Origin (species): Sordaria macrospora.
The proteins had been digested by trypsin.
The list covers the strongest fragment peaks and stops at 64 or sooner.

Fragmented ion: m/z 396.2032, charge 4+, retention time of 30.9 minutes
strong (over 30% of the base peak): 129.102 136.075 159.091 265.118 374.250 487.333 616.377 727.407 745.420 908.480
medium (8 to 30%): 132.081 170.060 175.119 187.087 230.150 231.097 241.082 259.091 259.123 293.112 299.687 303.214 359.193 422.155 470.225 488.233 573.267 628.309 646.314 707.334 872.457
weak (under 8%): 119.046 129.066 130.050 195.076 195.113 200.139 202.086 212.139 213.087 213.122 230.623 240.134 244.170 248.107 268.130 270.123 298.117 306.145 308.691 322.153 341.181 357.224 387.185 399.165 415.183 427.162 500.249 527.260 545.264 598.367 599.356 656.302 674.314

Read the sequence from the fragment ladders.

Precursor m/z 396.2032 at 4+ works out to 1580.784 Da neutral mass.

y ladder (C-terminus first), start = water + proton (19.018):
y1 175.119: +156.101 = R
y2 303.214: +128.095 = K
y3 374.250: +71.036 = A
y4 487.333: +113.083 = L/I
y5 616.377: +129.044 = E
y6 745.420: +129.043 = E
y7 908.480: +163.060 = Y
Mass difference, last y ion to MH+: 673.31 = a stretch that the mass alone does not identify

Beginning at a proton (1.007), read the b ions from the N-terminus:
b2 230.150: +229.143 = a gap (could be K + T, in either order)
b3 359.193: +129.043 = E
b4 488.233: +129.040 = E
b5 674.314: +186.081 = W

Putting the steps together: [229.143 Da]EEWYEELAKR. This is not a full sequence. Leu and Ile weigh the same, so both are written L.

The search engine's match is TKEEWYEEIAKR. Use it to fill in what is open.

Gap 229.143 -> TK (229.143)
The peptide's calculated mass is 1580.783 Da.

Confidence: high, 99%
Assigned peaks: y1 at 175.119, y2 at 303.214, y3 at 374.250, y4 at 487.333, y4^2+ at 244.170, y5 at 616.377, y5^2+ at 308.691, y6 at 745.420, y7 at 908.480, b2 at 230.150, b3 at 359.193, b4 at 488.233, b5 at 674.314, y3-17 at 357.224, y5-18 at 598.367, y5-17 at 599.356, y5-18^2+ at 299.687, y6-18 at 727.407, b2-18 at 212.139, b2-17 at 213.122, b3-18 at 341.181, b4-18 at 470.225, b5-18 at 656.302, a5 at 646.314, int(AK) at 200.139, int(EE-28) at 231.097, int(EE-18) at 241.082, int(EE) at 259.091, int(YE-28) at 265.118, int(YE) at 293.112, int(KEE) at 387.185, int(YEE) at 422.155, int(KEEW) at 573.267, imm(Y) at 136.075, imm(W) at 159.091